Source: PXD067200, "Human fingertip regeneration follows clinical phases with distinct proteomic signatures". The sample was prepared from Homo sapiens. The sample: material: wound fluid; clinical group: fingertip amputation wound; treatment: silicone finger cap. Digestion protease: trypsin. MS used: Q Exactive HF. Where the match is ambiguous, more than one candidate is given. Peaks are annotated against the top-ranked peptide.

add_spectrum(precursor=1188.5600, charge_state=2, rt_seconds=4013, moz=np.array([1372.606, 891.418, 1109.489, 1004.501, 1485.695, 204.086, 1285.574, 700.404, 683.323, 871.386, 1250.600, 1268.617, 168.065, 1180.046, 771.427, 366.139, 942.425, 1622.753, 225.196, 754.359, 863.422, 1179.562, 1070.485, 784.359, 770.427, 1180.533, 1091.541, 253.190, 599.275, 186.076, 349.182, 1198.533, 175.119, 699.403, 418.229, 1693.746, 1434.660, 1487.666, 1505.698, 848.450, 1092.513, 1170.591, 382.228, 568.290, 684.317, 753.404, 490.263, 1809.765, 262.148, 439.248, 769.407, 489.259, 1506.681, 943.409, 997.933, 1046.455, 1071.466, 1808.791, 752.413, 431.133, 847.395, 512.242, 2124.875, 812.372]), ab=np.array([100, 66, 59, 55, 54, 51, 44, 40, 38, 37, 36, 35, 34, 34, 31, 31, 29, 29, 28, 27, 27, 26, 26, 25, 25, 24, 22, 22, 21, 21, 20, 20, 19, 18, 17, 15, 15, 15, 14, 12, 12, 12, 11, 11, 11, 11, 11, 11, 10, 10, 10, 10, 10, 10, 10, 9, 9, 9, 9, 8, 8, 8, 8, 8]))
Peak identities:
| m/z | ion |
|---|---|
| 175.119 | y1 |
| 225.196 | a2 |
| 253.190 | b2 |
| 262.148 | y2 |
| 349.182 | y3 |
| 382.228 | b3 |
| 439.248 | b4 |
| 512.242 | y4 |
| 568.290 | b5 |
| 599.275 | y5 |
| 683.323 | b6 |
| 754.359 | b7 |
| 784.359 | y7 |
| 847.395 | y16++ |
| 863.422 | a8 |
| 871.386 | y8 |
| 891.418 | b8 |
| 942.425 | y9 |
| 997.933 | y19++ |
| 1004.501 | b9 |
| 1070.485 | y10 |
| 1091.541 | b10 |
| 1092.513 | b21-H2O++ |
| 1179.562 | prec-H2O++ |
| 1180.046 | prec-NH3++ |
| 1180.533 | y11-H2O |
| 1198.533 | y11 |
| 1285.574 | y12 |
| 1372.606 | y13 |
| 1434.660 | b13 |
| 1485.695 | y14 |
| 1505.698 | b14 |
| 1622.753 | y15 |
| 1808.791 | y17 |
Call: [+26.0157]-LLEGEDAHLSSQQASGQSYSSR
P(correct): 90%
PTMs: an acetaldehyde adduct on the N-terminus
Matched intensity: 61%
Bonds covered: 19 of 21
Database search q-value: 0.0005
Protein's organism: Homo sapiens
Residues the ladder does not order: L1-L2, G16-Q17